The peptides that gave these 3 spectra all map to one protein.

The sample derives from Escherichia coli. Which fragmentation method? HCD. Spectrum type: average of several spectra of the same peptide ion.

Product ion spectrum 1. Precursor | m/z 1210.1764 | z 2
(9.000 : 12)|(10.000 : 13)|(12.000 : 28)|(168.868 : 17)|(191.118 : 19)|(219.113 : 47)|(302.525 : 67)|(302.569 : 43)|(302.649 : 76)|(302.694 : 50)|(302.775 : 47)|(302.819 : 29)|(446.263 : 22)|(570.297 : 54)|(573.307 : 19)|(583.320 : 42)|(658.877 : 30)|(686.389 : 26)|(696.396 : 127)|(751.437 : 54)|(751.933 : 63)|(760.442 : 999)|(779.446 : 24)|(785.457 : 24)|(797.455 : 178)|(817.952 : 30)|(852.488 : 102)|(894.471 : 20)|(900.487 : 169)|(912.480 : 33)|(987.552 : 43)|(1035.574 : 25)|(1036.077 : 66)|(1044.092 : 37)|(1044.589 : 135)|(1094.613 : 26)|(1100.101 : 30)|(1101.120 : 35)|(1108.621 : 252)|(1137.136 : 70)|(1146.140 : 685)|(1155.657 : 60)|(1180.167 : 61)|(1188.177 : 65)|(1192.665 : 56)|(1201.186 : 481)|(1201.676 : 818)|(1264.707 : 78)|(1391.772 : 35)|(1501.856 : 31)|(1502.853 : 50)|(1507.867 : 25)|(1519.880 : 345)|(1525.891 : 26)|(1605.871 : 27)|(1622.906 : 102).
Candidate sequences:
1. AFLPGSLVDVRPVRDTLHLEGK | near certain
Matched peaks: a2 191.118; b2 219.113; y4 446.263; b6 573.307; y5 583.320; b7 686.389; y13-H2O++ 751.437; y13-NH3++ 751.933; y13++ 760.442; y7-H2O 779.446; b8 785.457; y7 797.455; y14++ 817.952; y8-H2O 894.471; b9 900.487; y8 912.480; b18++ 987.552; b19-NH3++ 1035.574; y19-NH3++ 1036.077; b19++ 1044.092; y19++ 1044.589; b20-NH3++ 1100.101; y20++ 1101.120; b20++ 1108.621; b21++ 1137.136; b11 1155.657; precursor-H2O++ 1201.186; precursor-NH3++ 1201.676; y11 1264.707; y13-H2O 1501.856; y13-NH3 1502.853; b14 1507.867; y13 1519.880; b15-NH3 1605.871; b15 1622.906

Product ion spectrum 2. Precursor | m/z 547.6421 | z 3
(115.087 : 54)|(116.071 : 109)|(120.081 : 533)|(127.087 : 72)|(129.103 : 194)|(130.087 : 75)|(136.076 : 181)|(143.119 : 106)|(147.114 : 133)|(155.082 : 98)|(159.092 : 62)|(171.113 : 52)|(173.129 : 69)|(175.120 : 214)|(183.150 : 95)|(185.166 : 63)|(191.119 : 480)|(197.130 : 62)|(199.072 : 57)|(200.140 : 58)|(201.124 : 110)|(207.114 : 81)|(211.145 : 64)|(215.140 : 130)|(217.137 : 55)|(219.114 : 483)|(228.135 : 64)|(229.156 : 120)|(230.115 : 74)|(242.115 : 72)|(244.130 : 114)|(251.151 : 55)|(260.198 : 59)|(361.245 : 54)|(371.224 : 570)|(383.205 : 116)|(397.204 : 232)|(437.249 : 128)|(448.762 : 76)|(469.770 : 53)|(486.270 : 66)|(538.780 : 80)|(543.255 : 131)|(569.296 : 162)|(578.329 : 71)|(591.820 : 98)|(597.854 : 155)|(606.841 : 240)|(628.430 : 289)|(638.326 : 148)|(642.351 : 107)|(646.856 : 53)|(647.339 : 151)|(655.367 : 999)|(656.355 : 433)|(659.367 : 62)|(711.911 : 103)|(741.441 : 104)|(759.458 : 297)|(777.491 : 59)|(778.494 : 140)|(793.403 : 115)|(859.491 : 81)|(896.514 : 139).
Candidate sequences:
1. AFLPGSLVDVRPVRD | near certain
Matched peaks: imm F 120.081; PG-CO internal 127.087; PG internal 155.082; SL-CO internal 173.129; LP-CO internal 183.150; a2 191.119; PV internal 197.130; SL internal 201.124; LP internal 211.145; b2 219.114; PGS internal 242.115; y6++ 371.224; y12+++ 437.249; b5 486.270; PGSLVD internal 569.296; b11++ 578.329; y11++ 606.841; y12-NH3++ 646.856; y12++ 655.367; y13++ 711.911; y6 741.441

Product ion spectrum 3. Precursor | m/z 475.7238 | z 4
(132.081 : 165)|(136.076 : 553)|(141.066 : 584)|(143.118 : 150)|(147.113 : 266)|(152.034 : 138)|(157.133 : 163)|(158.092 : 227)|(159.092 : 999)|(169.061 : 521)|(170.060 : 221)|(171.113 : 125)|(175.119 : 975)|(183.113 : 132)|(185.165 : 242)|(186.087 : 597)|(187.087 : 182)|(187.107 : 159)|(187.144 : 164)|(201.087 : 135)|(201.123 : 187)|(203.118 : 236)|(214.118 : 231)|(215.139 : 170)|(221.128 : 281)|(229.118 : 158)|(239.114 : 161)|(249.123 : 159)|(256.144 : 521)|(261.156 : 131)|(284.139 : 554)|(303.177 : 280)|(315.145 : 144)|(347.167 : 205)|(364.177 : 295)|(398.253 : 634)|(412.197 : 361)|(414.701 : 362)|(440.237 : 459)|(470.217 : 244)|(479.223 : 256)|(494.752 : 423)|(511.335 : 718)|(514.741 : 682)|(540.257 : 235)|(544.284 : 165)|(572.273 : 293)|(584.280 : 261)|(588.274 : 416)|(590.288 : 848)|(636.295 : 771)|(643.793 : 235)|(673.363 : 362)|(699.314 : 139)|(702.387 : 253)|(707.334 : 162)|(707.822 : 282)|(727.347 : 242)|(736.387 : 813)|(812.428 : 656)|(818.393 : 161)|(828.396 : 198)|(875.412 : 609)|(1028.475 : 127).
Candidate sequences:
1. ANPWQQFAETHN(+0.98)KGDR | near certain
Matched peaks: a2 158.092; y4+++ 159.092; b2-NH3 169.061; y1 175.119; b2 186.087; b2 iso1 187.087; y3 347.167; y6++ 364.177; PWQ internal 412.197; y7++ 414.701; y8-H2O++ 470.217; y8++ 479.223; y9++ 514.741; PWQQ internal 540.257; y14+++ 572.273; y10++ 588.274; y5 590.288; y11-NH3++ 643.793; y12-NH3++ 707.822; y6 727.347; y7 828.396; y9 1028.475

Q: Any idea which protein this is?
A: Small ribosomal subunit protein bS1 (rpsA, P0AG67).

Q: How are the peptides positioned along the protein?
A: AFLPGSLVDVRPVRD (129-143), AFLPGSLVDVRPVRDTLHLEGK (129-150), ANPWQQFAETHNKGDR (351-366).

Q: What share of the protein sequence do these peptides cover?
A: They cover 38 of 557 residues (7%).